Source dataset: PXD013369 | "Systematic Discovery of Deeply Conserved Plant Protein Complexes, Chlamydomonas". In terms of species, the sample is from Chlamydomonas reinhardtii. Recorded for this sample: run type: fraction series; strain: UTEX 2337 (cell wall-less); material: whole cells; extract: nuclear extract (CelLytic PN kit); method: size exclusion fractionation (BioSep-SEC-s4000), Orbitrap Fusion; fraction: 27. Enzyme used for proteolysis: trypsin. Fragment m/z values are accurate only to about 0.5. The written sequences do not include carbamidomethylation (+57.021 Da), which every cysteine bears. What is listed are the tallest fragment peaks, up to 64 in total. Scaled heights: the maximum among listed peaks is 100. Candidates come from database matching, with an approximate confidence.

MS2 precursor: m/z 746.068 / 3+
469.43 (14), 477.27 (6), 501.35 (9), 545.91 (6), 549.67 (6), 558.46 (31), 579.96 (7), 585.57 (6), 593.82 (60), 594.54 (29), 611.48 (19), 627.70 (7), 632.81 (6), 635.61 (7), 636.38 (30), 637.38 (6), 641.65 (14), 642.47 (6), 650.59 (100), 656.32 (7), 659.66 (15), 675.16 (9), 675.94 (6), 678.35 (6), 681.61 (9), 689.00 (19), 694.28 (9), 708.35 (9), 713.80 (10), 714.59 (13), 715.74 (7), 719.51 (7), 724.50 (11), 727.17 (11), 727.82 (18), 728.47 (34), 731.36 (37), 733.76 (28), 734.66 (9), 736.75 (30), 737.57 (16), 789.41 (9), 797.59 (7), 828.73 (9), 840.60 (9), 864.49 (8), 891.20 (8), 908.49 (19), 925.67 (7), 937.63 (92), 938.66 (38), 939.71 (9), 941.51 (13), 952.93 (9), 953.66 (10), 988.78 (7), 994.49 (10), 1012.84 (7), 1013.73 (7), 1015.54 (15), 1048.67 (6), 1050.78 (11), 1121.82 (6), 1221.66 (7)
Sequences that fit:
1. CRDYVLGHNALPPLLEQLK (firm, 99%)
Modifications: only the fixed ones; Formula: C100H162N28O28S; Calculated monoisotopic mass: 2235.1834 Da; Source protein: Importin subunit alpha (CHLRE_04g215850v5, A8J9Q1); Protein positions: 193-211; Measured neutral mass: 2235.182 Da; Order taken from the database: C1-V5, L6-G7, P13-K19
Marked peaks:
469.43 → y8 2+
501.35 → b8 2+
558.46 → b9 2+
593.82 → b10 2+
650.59 → b11 2+
694.28 → b5
789.41 → b6-H2O
840.60 → y7
864.49 → b7
937.63 → y8
938.66 → y8 iso1
1050.78 → y9
1121.82 → y10